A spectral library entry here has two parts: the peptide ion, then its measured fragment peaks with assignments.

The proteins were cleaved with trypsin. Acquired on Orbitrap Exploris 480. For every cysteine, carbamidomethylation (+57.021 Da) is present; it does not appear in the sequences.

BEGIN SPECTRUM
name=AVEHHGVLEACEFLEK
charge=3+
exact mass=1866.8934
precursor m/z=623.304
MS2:
110.071 (15) (imm(H))
120.081 (18) (imm(F))
129.102 (17) (y1-H2O)
130.086 (9) (y1-NH3)
133.043 (9) (imm(C(cam)))
136.076 (9)
143.118 (46) (a2)
147.113 (16) (y1)
169.097 (7)
171.113 (15) (b2)
175.119 (5)
183.149 (7)
215.139 (9) (internal LE-CO)
243.134 (9) (internal LE)
258.145 (12) (y2-H2O)
267.109 (9) (internal EH)
276.156 (12) (y2)
290.081 (8) (internal CE)
298.140 (10)
361.117 (7) (internal EAC)
386.157 (5)
389.239 (15) (y3)
437.149 (14) (internal CEF)
508.185 (6) (internal ACEF)
532.262 (8)
536.310 (23) (y4)
546.278 (6) (a5)
560.258 (10)
569.342 (8)
574.273 (11) (b5)
603.297 (8) (a6)
631.293 (61) (b6)
647.339 (5) (y5-H2O)
665.350 (19) (y5)
702.369 (79) (a7)
712.350 (5) (b7-H2O)
730.362 (100) (b7)
737.430 (34)
750.309 (7)
802.385 (5)
815.461 (12)
819.335 (6)
825.379 (45) (y6)
840.396 (5) (y14-H2O++)
843.451 (35) (b8)
866.469 (7)
873.420 (14)
896.417 (62) (y7)
901.450 (5)
937.511 (5)
944.484 (7)
972.490 (43) (b9)
985.437 (6)
1007.449 (13) (y8-H2O)
1025.460 (46) (y8)
1034.566 (24)
1043.535 (17) (b10)
1112.550 (6)
1138.544 (21) (y9)
1294.636 (13) (y11)
1332.600 (13) (b12)
1431.696 (25) (y12)
1680.791 (7)
1697.784 (12) (y14)
END SPECTRUM
Probability correct: 0.99

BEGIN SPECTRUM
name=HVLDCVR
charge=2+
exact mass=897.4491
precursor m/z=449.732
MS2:
110.071 (63) (imm(H))
120.081 (2)
129.102 (37)
130.086 (10)
136.076 (2)
138.066 (4)
147.113 (16)
155.081 (3)
158.092 (2) (y1-NH3)
164.118 (6)
166.061 (2)
175.119 (9) (y1)
183.149 (5)
186.124 (2)
192.113 (2)
197.165 (3)
209.140 (46) (a2)
211.144 (2)
235.119 (4)
237.135 (20) (b2)
257.161 (2) (y2-NH3)
257.659 (3)
260.197 (5)
301.113 (2)
332.208 (4) (b3-H2O)
335.150 (3)
341.193 (2)
352.206 (3)
357.249 (12)
389.150 (3) (internal LDC)
414.198 (2)
417.191 (3) (y3-NH3)
427.230 (2)
429.220 (16)
434.218 (21) (y3)
442.266 (3)
445.276 (6)
470.281 (2)
498.276 (5)
500.356 (2)
513.266 (2)
514.309 (17)
532.219 (2) (y4-NH3)
542.304 (40)
549.244 (10) (y4)
555.288 (2)
560.303 (6)
589.361 (2)
605.299 (3)
624.335 (2)
625.274 (2) (b5)
641.358 (3)
645.303 (3) (y5-NH3)
659.372 (18)
662.328 (100) (y5)
724.446 (16)
749.368 (4)
752.441 (12)
761.396 (65) (y6)
770.453 (2)
771.382 (2)
772.455 (18)
898.456 (20) (parent)
898.546 (26)
END SPECTRUM
Probability correct: 0.99

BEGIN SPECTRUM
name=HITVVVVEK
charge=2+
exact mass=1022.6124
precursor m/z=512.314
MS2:
110.071 (86) (imm(H))
120.081 (15)
129.102 (36) (y1-H2O)
130.050 (9)
130.086 (21) (y1-NH3)
136.076 (8)
138.066 (7)
141.102 (13)
147.076 (15)
147.113 (46) (y1)
169.097 (19)
175.119 (33)
178.134 (12)
199.144 (6) (internal VV)
201.123 (13) (internal TV)
218.150 (54)
223.156 (100) (a2)
240.135 (10)
251.151 (55) (b2)
258.145 (28) (y2-H2O)
267.150 (27)
276.156 (19) (y2)
290.161 (6)
295.144 (33)
300.192 (25) (internal TVV)
326.183 (13)
337.186 (5)
343.209 (8)
352.198 (9) (b3)
365.218 (20)
366.181 (9)
375.224 (25) (y3)
380.229 (5)
399.261 (35) (internal TVVV)
413.276 (6) (internal ITVV)
423.235 (19)
433.255 (10) (b4-H2O)
440.261 (9)
451.206 (5)
451.266 (21) (b4)
474.292 (19) (y4)
493.288 (18)
494.274 (27)
498.329 (9)
500.281 (6)
522.340 (7) (a5)
532.324 (8) (b5-H2O)
550.334 (54) (b5)
573.360 (12) (y5)
621.406 (6) (a6)
631.393 (13) (b6-H2O)
647.352 (8)
649.402 (59) (b6)
672.427 (8) (y6)
704.372 (5)
720.404 (8)
730.386 (9)
748.396 (7)
748.472 (12) (b7)
773.476 (90) (y7)
849.446 (16)
877.432 (7)
886.560 (33) (y8)
1005.609 (7)
END SPECTRUM
Probability correct: 0.99

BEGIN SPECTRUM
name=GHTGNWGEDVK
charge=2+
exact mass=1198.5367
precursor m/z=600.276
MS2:
110.071 (69) (imm(H))
115.087 (7)
122.071 (7)
129.102 (100) (y1-H2O)
130.086 (21) (y1-NH3)
136.076 (9)
147.113 (38) (y1)
159.091 (6) (imm(W))
166.061 (7)
167.093 (18) (a2)
175.119 (25)
178.061 (13)
186.124 (7)
195.088 (53) (b2)
204.134 (15)
209.103 (5)
209.140 (6)
214.118 (6)
232.140 (6)
235.120 (23)
246.182 (21) (y2)
267.117 (7)
270.193 (6)
271.151 (8)
296.135 (12) (b3)
325.149 (6)
334.188 (6)
341.192 (8)
345.224 (6)
467.201 (11) (b5)
487.278 (6)
515.272 (7)
523.276 (9)
531.306 (9)
547.269 (5) (y5)
549.262 (7)
570.337 (18)
573.353 (9)
627.356 (26)
692.353 (6)
697.837 (25)
745.311 (6)
746.376 (6)
747.383 (11)
749.367 (10)
756.398 (10)
784.414 (7)
814.403 (12)
899.494 (8)
904.414 (21) (y8)
927.486 (9)
936.360 (9) (b9-H2O)
941.451 (6)
954.375 (10) (b9)
1005.458 (31) (y9)
1020.526 (12)
1164.511 (17)
1181.542 (17)
1233.631 (8)
1366.668 (43)
1469.768 (12)
1503.736 (22)
1527.814 (21)
1531.732 (29)
END SPECTRUM
Probability correct: 0.99